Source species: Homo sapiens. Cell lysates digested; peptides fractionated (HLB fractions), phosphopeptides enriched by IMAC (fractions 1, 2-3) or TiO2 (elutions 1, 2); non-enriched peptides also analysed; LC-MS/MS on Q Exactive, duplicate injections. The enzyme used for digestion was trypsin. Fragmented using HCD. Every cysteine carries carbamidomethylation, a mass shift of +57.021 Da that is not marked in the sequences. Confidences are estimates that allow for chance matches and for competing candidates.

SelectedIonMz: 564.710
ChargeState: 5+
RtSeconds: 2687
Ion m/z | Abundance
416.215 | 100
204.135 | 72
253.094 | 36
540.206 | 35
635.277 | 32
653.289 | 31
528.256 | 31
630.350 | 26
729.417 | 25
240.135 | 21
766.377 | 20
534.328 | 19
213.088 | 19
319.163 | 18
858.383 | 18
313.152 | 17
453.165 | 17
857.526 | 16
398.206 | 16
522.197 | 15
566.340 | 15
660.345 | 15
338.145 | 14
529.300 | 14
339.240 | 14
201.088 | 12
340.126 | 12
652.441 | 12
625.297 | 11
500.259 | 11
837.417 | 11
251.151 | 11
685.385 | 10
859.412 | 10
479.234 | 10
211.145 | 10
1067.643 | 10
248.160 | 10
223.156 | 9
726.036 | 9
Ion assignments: 204.14 y2 +GK | 319.16 y3 +D | 416.22 y4 +P | 529.30 y5 +L | 630.35 y6 +T | 729.42 y7 +V | 1067.64 y10 +PIK | 534.33 y10^2 | 685.39 y19^3 | 201.09 b2 +AE | 338.15 b3 +H | 540.21 b5 +DS | 653.29 b6 +I | 766.38 b7 +L | 837.42 b8 +A | 398.21 y4-H2O | 522.20 b5-H2O | 635.28 b6-H2O | 625.30 a6 | 211.15 int(PI) | 213.09 int(PD) | 253.09 int(HD) | 339.24 int(KPI) | 340.13 int(HDS) | 652.44 int(PIKVTL)
Matches:
- AEHDSILAEKAEKDSKPIKVTLPDGK (near certain)
Calculated mass: 2818.5076 Da
Bonds covered: 13 of 25
Protein match: Threonine--tRNA ligase 1, cytoplasmic (TARS1, P26639)
Protein positions: 66-91
Organism: Homo sapiens
Order not shown by the fragments: A1-E2, D4-S5, E9-K16, P17-K19, G25-K26